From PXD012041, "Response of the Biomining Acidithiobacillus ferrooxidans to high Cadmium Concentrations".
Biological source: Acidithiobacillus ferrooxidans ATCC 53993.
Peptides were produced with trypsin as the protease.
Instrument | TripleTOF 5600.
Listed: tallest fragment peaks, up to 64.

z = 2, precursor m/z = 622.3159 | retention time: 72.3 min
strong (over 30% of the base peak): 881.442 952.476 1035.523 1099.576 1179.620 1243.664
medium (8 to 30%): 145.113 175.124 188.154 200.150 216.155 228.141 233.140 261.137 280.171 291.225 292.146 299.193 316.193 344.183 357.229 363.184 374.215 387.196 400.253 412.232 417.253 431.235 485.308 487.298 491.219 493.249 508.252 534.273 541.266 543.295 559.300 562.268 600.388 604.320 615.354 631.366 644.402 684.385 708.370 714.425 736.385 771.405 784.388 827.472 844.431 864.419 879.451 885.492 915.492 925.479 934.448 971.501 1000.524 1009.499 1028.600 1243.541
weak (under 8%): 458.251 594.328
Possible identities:
- (+144.10)-M(+15.99)APYLFGER, almost certain
Molecular formula: C54[13C]3H86N13[15N]O15S; Calculated mass: 1242.6189 Da; Error: -1.3 ppm; Cleavages seen: 4 of 8; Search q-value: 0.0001; Source protein: Small ribosomal subunit protein uS2 (rpsB, A0A2W1KH19); Position in protein: 28-36; Species: Acidithiobacillus ferrooxidans; Neutral mass: 1242.617 Da
Labelled peaks:
b1	292.146
b2	363.184
y4-NH3	491.219
y4	508.252
b4-CH4SO	559.300
y5-NH3	604.320
b5	736.385
y6	784.388
y7-NH3	864.419
y7	881.442
y8	952.476